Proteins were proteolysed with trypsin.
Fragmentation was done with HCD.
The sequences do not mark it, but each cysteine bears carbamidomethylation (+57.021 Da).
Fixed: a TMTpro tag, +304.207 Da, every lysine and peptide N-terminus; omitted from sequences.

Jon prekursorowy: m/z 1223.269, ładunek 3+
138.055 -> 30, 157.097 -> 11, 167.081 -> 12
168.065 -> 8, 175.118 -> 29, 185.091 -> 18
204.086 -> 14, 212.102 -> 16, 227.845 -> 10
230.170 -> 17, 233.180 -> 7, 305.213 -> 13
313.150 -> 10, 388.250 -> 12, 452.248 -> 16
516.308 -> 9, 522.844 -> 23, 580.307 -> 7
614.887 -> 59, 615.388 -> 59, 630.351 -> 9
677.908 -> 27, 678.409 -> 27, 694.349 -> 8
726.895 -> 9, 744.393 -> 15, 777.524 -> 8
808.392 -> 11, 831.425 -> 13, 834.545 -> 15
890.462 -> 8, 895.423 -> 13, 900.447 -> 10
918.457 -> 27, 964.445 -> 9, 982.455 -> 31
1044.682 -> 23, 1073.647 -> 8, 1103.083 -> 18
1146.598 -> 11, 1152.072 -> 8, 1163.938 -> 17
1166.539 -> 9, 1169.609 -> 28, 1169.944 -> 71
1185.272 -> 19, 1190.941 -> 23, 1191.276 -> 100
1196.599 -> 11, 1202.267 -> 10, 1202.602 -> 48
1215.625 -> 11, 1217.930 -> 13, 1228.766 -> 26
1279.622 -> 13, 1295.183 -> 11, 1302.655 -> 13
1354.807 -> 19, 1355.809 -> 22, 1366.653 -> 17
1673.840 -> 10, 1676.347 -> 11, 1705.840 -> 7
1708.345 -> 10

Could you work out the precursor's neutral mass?
Taking the proton mass 1.00728 off the m/z and then multiplying by 3 gives 3666.785 Da.

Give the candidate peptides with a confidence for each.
{"M[Oxidation]QNNSSPSISPNTSFTSDGS[Phospho]PSPLGGIKR": "confident, 99%"}

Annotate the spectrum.
175.12 y1, 305.21 intact tag, 313.15 PNT internal, 452.25 b1, 516.31 b2-64, 522.84 y7^2+, 580.31 b2, 614.89 y9^2+, 615.39 y9^2+ 13C, 630.35 b3-64, 677.91 y11-98^2+, 678.41 y11-98^2+ 13C, 694.35 b3, 726.90 y11^2+, 744.39 b4-64, 777.52 y4, 808.39 b4, 831.43 b5-64, 834.55 y5, 895.42 b5, 918.46 b6-64, 964.45 b6-18, 982.46 b6, 1044.68 y7, 1166.54 b8, 1215.63 b9-64, 1228.77 y9, 1279.62 b9, 1302.66 b10-64, 1354.81 y11-98, 1355.81 y11-98 13C, 1366.65 b10

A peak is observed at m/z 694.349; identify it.
The ion b3 gives the peak at m/z 694.349; it corresponds to the first 3 residues (MQN), charge 1+.

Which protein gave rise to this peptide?
5'-3' exoribonuclease 2 (XRN2, Q9H0D6), residues 466 to 494.